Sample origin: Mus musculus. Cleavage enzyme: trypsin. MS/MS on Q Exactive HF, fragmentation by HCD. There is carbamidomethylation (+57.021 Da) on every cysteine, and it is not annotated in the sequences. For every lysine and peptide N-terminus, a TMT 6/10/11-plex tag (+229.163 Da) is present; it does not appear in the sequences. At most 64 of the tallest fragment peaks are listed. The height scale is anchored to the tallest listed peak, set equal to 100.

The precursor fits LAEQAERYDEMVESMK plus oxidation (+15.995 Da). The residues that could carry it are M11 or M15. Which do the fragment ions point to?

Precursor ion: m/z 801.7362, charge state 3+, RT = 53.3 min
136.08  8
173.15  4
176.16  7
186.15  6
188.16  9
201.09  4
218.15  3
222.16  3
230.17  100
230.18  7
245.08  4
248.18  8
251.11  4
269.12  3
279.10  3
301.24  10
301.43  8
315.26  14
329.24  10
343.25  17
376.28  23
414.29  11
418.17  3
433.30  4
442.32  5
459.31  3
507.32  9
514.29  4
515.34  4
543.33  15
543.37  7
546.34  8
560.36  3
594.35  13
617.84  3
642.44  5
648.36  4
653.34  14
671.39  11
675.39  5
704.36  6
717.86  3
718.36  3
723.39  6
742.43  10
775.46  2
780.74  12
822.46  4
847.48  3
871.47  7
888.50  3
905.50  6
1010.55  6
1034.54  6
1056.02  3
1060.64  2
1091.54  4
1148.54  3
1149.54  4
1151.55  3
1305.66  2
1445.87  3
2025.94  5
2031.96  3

Fits M11, not M15: y2 at 507.32, y3 at 594.35 and y4 at 723.39. The site is M11: LAEQAERYDEM[+15.9949]VESMK.

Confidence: 0.99
Fragment assignments:
Y immonium 136.08
tag ion 230.17
a1 315.26
b1 343.25
y1 376.28
b2 414.29
y2 507.32
b7^2 514.29
a3 515.34
b3 543.33
y3 594.35
b9^2 653.34
b4 671.39
b10^2 717.86
b10^2 M+1 718.36
y4 723.39
b5 742.43
y5 822.46
b6 871.47
y6-64 905.50
b7-17 1010.55
y7-64 1034.54
b9 1305.66